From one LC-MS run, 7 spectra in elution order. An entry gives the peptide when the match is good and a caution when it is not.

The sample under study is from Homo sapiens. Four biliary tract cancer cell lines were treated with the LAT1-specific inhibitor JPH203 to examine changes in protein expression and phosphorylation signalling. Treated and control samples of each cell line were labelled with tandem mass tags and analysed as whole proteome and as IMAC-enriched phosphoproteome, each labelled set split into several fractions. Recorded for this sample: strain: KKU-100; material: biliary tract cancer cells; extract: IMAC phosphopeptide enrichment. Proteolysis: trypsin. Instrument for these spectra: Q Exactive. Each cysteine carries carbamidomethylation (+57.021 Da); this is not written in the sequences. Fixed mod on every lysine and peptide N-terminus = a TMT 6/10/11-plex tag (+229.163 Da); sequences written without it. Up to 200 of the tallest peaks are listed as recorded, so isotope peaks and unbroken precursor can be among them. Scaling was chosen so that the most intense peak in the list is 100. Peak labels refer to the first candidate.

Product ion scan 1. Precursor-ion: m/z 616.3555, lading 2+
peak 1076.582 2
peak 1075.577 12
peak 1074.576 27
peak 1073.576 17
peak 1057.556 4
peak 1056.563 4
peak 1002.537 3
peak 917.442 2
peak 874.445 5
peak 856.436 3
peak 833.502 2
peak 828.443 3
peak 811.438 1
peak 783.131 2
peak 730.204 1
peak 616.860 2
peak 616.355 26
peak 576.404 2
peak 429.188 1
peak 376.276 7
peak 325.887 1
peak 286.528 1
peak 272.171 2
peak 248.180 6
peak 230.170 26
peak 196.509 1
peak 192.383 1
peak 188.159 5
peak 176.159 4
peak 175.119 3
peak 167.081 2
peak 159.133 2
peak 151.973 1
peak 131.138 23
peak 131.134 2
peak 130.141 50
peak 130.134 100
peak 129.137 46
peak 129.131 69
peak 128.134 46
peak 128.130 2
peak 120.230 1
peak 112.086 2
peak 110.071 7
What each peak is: none
First choice: unknown

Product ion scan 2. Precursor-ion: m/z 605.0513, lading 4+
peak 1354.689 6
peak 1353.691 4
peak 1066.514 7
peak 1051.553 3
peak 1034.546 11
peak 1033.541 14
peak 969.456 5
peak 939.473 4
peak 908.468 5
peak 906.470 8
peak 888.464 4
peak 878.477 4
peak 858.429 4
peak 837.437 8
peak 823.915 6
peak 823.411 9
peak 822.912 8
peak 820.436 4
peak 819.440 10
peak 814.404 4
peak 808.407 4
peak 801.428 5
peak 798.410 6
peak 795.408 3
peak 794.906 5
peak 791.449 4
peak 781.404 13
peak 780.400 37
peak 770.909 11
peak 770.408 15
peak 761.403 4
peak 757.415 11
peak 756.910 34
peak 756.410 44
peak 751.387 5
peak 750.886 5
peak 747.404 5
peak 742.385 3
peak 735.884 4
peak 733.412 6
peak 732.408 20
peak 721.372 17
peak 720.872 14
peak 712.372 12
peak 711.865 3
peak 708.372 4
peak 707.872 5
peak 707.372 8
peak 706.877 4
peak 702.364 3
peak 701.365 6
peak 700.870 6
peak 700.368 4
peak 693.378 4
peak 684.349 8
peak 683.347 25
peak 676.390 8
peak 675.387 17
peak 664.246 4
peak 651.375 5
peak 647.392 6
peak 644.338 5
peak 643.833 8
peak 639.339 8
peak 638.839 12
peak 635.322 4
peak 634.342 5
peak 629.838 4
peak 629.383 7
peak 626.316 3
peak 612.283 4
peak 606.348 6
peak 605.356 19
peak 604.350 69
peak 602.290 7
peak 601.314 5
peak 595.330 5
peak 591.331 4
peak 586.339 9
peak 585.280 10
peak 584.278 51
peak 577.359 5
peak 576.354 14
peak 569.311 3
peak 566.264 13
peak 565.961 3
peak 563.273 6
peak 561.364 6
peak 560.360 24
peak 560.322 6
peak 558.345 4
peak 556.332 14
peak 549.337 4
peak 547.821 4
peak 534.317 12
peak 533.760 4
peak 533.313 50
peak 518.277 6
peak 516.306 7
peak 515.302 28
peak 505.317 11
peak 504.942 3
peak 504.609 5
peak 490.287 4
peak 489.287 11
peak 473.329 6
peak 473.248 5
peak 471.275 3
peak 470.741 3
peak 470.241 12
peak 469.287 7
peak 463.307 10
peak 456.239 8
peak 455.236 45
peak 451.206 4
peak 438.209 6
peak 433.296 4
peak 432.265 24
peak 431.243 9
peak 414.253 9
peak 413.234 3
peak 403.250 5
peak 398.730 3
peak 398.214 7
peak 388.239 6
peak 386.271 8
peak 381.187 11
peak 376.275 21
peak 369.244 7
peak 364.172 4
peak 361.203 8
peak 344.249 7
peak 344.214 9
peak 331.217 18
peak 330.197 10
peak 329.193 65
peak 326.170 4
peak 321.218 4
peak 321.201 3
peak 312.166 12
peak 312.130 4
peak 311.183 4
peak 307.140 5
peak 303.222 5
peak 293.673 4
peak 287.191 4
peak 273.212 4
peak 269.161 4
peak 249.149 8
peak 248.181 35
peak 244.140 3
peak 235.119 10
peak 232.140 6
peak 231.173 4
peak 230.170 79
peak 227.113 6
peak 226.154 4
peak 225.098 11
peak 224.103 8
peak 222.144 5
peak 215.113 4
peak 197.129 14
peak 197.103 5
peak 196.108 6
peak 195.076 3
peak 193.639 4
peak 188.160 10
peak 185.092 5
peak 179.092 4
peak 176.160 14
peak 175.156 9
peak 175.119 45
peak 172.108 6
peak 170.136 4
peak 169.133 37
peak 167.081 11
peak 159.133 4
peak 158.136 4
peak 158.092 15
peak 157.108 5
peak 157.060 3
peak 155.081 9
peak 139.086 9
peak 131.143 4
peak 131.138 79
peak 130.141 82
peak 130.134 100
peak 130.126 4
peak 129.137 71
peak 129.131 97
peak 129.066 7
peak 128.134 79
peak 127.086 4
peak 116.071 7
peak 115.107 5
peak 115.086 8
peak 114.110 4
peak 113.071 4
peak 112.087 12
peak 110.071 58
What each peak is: [(175.119, "y1"), (232.140, "y2"), (329.193, "y3"), (566.264, "y11++"), (331.217, "b1"), (432.265, "b2"), (533.313, "b3"), (675.387, "b5"), (732.408, "b6"), (819.440, "b7"), (906.470, "b8"), (643.833, "b11++"), (720.872, "b13++"), (770.408, "b14++"), (157.108, "y1-H2O"), (158.092, "y1-NH3"), (215.113, "y2-NH3"), (311.183, "y3-H2O"), (312.166, "y3-NH3"), (398.214, "y4-H3PO4"), (455.236, "y5-H3PO4"), (584.278, "y6-H3PO4"), (664.246, "y6-H2O"), (683.347, "y7-H3PO4"), (780.400, "y8-H3PO4"), (1033.541, "y11-H3PO4"), (595.330, "y12-H3PO4++"), (638.839, "y13-H3PO4++"), (707.372, "y14-H3PO4++"), (750.886, "y15-H3PO4++"), (822.912, "y17-H3PO4++"), (858.429, "y18-H3PO4++"), (414.253, "b2-H2O"), (515.302, "b3-H2O"), (586.339, "b4-H2O"), (801.428, "b7-H2O"), (888.464, "b8-H2O"), (635.322, "b11-NH3++"), (711.865, "b13-H2O++"), (761.403, "b14-H2O++"), (303.222, "a1"), (505.317, "a3"), (647.392, "a5"), (791.449, "a7"), (878.477, "a8"), (127.086, "internal PG-CO"), (129.066, "internal AG"), (155.081, "internal PG"), (169.133, "internal VP-CO"), (197.103, "internal SH-CO"), (197.129, "internal VP"), (225.098, "internal SH"), (244.140, "internal SR"), (312.130, "internal SSH"), (326.170, "internal PVE"), (110.071, "Imm-H"), (112.087, "Imm-R-NH3"), (230.170, "whole tag"), (128.134, "tag reporter"), (129.131, "tag reporter"), (129.137, "tag reporter"), (130.134, "tag reporter"), (130.141, "tag reporter"), (131.138, "tag reporter"), (131.143, "tag reporter"), (170.136, "internal VP-CO 13C"), (231.173, "whole tag 13C"), (330.197, "y3 13C"), (456.239, "y5-H3PO4 13C"), (516.306, "b3-H2O 13C"), (534.317, "b3 13C"), (585.280, "y6-H3PO4 13C"), (639.339, "y13-H3PO4++ 13C"), (644.338, "b11++ 13C"), (676.390, "b5 13C"), (684.349, "y7-H3PO4 13C"), (707.872, "y14-H3PO4++ 13C"), (708.372, "y14-H3PO4++ 13C2"), (721.372, "b13++ 13C"), (733.412, "b6 13C"), (751.387, "y15-H3PO4++ 13C"), (770.909, "b14++ 13C"), (781.404, "y8-H3PO4 13C"), (820.436, "b7 13C"), (823.411, "y17-H3PO4++ 13C"), (823.915, "y17-H3PO4++ 13C2"), (1034.546, "y11-H3PO4 13C")]
First choice: TTTAAGSSHSRPGVPVEGS[Phospho]PGR
ID confidence: 99%
Other possibilities: none
Share of listed intensity explained: 65%; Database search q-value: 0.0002; Residues the ladder does not order: H9-R11, P12-G13, P15-S19

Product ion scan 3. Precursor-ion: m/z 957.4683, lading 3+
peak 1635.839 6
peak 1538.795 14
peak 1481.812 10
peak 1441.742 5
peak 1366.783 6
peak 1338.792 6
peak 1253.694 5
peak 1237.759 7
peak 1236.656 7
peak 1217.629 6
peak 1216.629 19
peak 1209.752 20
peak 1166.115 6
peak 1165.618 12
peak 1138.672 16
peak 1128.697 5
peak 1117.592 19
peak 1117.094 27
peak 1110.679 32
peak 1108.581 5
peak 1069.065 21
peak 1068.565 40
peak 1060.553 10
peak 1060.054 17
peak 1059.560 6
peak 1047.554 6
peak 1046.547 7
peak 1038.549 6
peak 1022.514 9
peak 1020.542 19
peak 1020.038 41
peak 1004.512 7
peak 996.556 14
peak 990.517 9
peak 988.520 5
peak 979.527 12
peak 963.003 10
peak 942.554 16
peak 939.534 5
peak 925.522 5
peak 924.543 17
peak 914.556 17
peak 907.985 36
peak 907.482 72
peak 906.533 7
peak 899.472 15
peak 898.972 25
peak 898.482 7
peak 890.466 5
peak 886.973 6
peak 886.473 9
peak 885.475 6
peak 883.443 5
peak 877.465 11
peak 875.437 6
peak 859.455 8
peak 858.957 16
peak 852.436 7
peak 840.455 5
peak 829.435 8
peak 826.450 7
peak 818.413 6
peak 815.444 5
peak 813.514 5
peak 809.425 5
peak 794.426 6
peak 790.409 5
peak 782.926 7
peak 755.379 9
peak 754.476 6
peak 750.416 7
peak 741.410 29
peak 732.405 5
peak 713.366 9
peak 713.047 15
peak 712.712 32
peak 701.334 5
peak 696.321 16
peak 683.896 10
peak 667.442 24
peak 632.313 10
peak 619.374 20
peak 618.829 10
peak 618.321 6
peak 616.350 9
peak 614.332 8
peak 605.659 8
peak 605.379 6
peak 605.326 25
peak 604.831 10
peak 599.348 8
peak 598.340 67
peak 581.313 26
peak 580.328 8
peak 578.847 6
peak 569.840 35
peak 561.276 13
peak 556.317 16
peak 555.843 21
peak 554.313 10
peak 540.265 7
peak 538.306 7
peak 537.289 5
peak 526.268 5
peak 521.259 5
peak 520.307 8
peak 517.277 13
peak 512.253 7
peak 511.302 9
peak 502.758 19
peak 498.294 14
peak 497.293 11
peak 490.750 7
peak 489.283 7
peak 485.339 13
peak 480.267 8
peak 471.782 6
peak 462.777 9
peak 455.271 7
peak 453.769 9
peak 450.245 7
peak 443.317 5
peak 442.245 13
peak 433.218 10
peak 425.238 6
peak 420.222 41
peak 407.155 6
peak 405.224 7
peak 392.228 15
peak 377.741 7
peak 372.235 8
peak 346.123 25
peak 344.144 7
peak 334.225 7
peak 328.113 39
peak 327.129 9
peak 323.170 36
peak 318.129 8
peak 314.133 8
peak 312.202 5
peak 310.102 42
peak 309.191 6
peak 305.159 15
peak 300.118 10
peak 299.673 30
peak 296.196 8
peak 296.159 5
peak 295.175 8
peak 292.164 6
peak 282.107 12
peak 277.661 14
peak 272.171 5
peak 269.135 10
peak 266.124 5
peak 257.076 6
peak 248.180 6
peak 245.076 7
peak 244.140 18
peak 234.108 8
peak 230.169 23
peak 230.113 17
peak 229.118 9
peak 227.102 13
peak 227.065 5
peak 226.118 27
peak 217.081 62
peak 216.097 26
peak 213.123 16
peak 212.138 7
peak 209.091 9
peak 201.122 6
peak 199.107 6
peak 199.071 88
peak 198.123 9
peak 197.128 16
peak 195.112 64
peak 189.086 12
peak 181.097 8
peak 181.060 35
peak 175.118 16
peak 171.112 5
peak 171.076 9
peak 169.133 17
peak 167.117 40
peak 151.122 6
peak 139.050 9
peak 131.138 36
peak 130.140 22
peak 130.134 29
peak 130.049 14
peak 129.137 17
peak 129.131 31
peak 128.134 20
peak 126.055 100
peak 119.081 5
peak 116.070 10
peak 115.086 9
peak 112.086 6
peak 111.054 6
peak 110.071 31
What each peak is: none
First choice: no peptide assigned

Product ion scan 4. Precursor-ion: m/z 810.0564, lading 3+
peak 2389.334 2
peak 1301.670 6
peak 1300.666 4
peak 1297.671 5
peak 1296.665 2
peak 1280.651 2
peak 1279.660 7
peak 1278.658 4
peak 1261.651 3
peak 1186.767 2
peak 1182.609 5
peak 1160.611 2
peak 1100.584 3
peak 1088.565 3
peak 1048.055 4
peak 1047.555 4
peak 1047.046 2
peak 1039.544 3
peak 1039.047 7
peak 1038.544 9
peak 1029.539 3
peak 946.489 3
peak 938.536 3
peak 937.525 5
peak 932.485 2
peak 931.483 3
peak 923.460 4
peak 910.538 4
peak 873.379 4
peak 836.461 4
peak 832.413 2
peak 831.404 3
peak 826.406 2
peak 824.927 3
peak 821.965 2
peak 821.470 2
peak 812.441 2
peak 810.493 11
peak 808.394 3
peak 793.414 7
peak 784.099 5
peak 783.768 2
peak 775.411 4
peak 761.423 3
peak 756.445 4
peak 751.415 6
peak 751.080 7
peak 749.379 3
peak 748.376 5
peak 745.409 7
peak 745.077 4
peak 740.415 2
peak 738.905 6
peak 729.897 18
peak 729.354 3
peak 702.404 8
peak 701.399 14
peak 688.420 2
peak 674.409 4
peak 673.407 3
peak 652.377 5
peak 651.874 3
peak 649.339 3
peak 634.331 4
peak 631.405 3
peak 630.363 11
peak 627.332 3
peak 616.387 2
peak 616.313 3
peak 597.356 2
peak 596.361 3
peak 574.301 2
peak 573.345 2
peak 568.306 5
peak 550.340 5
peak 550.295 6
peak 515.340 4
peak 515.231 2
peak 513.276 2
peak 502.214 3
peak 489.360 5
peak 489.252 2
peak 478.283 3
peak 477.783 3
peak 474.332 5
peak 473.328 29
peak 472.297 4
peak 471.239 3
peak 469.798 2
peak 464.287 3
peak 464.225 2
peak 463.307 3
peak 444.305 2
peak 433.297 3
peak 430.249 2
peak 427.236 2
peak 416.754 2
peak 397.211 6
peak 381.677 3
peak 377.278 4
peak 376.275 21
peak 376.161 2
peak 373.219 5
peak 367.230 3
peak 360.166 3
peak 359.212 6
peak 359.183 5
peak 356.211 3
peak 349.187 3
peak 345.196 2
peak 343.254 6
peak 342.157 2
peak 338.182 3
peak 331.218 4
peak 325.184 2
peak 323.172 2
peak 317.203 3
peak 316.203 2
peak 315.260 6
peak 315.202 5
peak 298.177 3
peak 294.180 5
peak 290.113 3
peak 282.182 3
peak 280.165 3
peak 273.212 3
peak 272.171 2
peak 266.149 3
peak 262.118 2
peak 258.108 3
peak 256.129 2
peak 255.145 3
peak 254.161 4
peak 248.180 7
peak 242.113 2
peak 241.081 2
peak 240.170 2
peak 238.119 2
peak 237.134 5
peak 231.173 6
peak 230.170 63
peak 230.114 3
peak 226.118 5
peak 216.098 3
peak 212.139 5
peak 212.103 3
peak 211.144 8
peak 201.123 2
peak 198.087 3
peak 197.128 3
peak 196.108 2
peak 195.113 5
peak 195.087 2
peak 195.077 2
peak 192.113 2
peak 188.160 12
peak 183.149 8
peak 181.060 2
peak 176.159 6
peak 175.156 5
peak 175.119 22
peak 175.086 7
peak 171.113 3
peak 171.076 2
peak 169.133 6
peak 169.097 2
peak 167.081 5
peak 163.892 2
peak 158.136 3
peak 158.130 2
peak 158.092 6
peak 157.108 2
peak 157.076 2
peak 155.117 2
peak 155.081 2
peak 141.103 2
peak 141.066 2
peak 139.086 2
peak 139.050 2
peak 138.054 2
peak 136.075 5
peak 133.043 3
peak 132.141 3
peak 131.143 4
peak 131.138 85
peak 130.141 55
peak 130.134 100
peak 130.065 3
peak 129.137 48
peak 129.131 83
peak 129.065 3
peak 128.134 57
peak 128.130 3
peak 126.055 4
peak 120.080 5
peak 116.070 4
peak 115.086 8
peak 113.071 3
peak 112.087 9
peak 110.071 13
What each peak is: none
First choice: no confident match

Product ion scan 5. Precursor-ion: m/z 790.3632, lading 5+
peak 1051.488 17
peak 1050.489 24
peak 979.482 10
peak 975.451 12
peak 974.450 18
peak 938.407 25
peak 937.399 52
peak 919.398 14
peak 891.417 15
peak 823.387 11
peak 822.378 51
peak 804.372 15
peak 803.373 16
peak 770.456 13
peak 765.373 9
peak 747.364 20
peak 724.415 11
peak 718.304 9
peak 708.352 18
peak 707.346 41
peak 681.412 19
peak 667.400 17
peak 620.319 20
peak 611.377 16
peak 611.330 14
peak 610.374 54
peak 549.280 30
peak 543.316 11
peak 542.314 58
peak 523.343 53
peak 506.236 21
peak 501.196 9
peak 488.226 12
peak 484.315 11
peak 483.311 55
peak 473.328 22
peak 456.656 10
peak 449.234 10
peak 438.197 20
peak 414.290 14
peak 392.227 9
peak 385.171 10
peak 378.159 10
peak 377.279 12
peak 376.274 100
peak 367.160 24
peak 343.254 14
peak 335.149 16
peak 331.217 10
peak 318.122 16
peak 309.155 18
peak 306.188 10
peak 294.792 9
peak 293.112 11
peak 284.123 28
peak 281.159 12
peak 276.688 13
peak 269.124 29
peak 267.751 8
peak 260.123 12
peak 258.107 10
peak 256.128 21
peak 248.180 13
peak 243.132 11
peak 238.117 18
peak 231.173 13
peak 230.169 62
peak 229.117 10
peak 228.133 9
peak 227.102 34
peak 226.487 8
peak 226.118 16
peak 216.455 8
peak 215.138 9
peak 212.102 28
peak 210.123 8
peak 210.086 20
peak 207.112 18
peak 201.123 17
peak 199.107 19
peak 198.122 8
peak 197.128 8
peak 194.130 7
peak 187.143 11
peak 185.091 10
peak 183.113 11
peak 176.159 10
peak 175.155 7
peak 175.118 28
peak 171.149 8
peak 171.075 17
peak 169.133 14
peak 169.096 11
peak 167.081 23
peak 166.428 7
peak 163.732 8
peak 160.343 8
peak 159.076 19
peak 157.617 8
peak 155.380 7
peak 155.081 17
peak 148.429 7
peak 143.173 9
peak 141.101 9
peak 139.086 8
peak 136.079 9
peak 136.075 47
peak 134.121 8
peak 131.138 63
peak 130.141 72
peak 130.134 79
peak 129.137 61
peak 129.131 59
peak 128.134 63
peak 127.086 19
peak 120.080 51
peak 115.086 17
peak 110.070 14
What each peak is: [(175.118, "y1"), (335.149, "y2"), (549.280, "y4"), (620.319, "y5"), (707.346, "y6"), (822.378, "y7"), (937.399, "y8"), (1050.489, "y9"), (343.254, "b1"), (414.290, "b2"), (765.373, "b5"), (318.122, "y2-NH3"), (919.398, "y8-H2O"), (483.311, "b3-H3PO4"), (667.400, "b5-H3PO4"), (747.364, "b5-H2O"), (724.415, "b6-H3PO4"), (891.417, "b7-H3PO4"), (212.102, "internal PGG"), (226.118, "internal APG"), (238.117, "internal SAP-H2O"), (256.128, "internal SAP"), (260.123, "internal TSA"), (269.124, "internal PGGG"), (284.123, "internal PEG"), (385.171, "internal PEGT"), (230.169, "whole tag"), (128.134, "tag reporter"), (129.131, "tag reporter"), (129.137, "tag reporter"), (130.134, "tag reporter"), (130.141, "tag reporter"), (131.138, "tag reporter"), (231.173, "whole tag 13C"), (484.315, "b3-H3PO4 13C"), (708.352, "y6 13C"), (823.387, "y7 13C"), (938.407, "y8 13C"), (1051.488, "y9 13C")]
First choice: LAS[Phospho]PSGS[Phospho]TSSGLEVVAPEGTSAPGGGPGTLDDSATICR
ID confidence: 50%
Other possibilities: LAS[Phospho]PSGSTSS[Phospho]GLEVVAPEGTSAPGGGPGTLDDSATICR (prob. 10%); LAS[Phospho]PSGSTS[Phospho]SGLEVVAPEGTSAPGGGPGTLDDSATICR (prob. 10%); LAS[Phospho]PSGST[Phospho]SSGLEVVAPEGTSAPGGGPGTLDDSATICR (prob. 10%)

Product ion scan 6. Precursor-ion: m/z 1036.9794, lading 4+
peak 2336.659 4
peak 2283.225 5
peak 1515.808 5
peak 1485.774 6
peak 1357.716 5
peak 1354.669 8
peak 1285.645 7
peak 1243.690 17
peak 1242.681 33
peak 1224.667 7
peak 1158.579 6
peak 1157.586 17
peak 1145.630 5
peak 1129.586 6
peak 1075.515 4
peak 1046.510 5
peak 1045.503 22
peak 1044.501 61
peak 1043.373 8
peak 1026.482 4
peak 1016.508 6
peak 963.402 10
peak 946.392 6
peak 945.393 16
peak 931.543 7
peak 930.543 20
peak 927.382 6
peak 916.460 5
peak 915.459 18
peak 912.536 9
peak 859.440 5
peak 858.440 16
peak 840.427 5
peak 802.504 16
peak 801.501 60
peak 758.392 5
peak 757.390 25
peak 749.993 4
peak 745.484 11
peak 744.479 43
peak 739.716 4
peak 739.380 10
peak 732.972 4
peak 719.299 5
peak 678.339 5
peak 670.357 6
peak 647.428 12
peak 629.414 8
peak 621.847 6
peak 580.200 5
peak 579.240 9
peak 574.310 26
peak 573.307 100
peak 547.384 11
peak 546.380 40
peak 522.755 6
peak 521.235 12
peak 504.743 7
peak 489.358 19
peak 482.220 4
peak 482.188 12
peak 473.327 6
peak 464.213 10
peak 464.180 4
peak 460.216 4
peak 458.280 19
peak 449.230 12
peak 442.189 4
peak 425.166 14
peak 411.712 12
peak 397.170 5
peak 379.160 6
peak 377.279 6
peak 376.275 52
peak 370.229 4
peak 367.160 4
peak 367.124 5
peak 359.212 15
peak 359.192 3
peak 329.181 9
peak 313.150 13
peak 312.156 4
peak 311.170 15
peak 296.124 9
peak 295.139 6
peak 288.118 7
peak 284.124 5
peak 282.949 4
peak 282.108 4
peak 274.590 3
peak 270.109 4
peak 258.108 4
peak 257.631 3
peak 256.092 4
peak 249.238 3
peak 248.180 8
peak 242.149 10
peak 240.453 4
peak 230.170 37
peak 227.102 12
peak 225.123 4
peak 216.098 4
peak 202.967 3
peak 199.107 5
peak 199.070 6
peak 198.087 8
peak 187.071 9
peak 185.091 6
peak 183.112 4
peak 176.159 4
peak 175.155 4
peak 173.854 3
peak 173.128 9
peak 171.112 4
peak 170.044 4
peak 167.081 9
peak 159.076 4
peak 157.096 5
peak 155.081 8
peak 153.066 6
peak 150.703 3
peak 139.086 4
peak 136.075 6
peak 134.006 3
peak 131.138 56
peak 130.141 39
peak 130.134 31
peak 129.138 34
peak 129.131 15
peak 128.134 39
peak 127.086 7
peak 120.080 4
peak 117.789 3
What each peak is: [(376.275, "y1"), (489.358, "y2"), (546.380, "y3"), (647.428, "y4"), (744.479, "y5"), (801.501, "y6"), (930.543, "y7"), (1145.630, "y9"), (1242.681, "y10"), (621.847, "y10++"), (1357.716, "y11"), (359.212, "b1"), (458.280, "b2"), (573.307, "b3"), (670.357, "b4"), (757.390, "b5"), (858.440, "b6"), (915.459, "b7"), (1044.501, "b8"), (1157.586, "b9"), (1285.645, "b10"), (629.414, "y4-H2O"), (912.536, "y7-H2O"), (1224.667, "y10-H2O"), (739.380, "b5-H2O"), (840.427, "b6-H2O"), (1026.482, "b8-H2O"), (1354.669, "b11-H2O"), (1016.508, "a8"), (1129.586, "a9"), (127.086, "internal GP-CO"), (155.081, "internal GP"), (157.096, "internal PS-CO"), (159.076, "internal TG"), (167.081, "internal PS-H2O"), (171.112, "internal GL"), (185.091, "internal PS"), (187.071, "internal GE"), (198.087, "internal QS-H2O"), (199.107, "internal PT"), (216.098, "internal QS"), (227.102, "internal PE"), (242.149, "internal LQ"), (258.108, "internal QE"), (270.109, "internal TGE-H2O"), (284.124, "internal EGP"), (288.118, "internal TGE"), (295.139, "internal PSQ-H2O"), (311.170, "internal LQS-H2O"), (312.156, "internal VDP"), (313.150, "internal PSQ"), (329.181, "internal LQS"), (442.189, "internal PSQE"), (580.200, "internal PS[Phospho]SLD"), (230.170, "whole tag"), (128.134, "tag reporter"), (129.131, "tag reporter"), (129.138, "tag reporter"), (130.134, "tag reporter"), (130.141, "tag reporter"), (131.138, "tag reporter"), (377.279, "y1 13C"), (547.384, "y3 13C"), (574.310, "b3 13C"), (745.484, "y5 13C"), (758.392, "b5 13C"), (802.504, "y6 13C"), (859.440, "b6 13C"), (916.460, "b7 13C"), (931.543, "y7 13C"), (1045.503, "b8 13C"), (1046.510, "b8 13C2"), (1243.690, "y10 13C")]
First choice: EVDPSTGELQSLQMPES[Phospho]EGPS[Phospho]SLDPSQEGPTGLK
ID confidence: 25%
Other possibilities: EVDPSTGELQSLQMPESEGPS[Phospho]S[Phospho]LDPSQEGPTGLK (prob. 20%); EVDPSTGELQSLQMPES[Phospho]EGPSS[Phospho]LDPSQEGPTGLK (prob. 20%); EVDPSTGELQS[Phospho]LQMPES[Phospho]EGPSSLDPSQEGPTGLK (prob. 15%)

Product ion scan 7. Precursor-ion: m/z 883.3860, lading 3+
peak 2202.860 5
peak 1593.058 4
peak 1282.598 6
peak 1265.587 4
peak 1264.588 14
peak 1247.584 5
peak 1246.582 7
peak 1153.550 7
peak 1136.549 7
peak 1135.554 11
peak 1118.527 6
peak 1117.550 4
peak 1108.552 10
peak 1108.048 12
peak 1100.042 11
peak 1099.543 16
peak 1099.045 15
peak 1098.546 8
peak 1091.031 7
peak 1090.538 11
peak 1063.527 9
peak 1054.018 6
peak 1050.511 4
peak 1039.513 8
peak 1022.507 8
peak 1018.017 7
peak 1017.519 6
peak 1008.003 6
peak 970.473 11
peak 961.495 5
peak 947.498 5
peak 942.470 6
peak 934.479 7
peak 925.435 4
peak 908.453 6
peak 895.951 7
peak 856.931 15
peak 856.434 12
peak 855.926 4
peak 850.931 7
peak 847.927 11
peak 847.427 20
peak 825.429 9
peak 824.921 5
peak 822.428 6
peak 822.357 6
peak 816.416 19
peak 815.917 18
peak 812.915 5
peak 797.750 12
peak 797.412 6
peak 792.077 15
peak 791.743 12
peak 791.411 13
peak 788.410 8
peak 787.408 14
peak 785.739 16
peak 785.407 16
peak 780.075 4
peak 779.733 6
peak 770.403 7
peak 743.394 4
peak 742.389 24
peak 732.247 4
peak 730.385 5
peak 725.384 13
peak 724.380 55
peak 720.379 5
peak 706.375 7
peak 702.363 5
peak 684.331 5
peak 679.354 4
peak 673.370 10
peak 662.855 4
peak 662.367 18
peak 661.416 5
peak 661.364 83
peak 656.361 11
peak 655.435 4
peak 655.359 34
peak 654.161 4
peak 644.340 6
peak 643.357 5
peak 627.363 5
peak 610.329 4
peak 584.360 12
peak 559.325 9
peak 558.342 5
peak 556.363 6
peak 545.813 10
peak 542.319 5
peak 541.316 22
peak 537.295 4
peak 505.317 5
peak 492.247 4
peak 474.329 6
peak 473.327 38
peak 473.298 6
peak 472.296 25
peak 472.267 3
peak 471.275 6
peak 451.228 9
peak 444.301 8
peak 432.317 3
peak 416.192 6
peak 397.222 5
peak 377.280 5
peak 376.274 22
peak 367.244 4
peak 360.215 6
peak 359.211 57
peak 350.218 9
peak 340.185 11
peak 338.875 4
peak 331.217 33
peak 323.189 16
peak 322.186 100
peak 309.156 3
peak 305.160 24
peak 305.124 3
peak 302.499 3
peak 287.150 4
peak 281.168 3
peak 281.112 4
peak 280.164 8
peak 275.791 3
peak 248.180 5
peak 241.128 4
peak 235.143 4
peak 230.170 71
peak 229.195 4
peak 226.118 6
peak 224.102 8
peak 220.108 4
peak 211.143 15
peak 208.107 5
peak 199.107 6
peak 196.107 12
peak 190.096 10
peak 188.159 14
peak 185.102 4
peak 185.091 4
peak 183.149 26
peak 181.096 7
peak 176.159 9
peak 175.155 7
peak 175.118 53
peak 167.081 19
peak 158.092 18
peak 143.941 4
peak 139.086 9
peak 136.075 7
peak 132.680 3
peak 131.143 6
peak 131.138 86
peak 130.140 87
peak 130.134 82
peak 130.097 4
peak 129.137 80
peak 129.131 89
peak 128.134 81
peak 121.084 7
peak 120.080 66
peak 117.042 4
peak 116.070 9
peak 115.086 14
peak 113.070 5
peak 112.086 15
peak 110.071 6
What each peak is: none
First choice: unassigned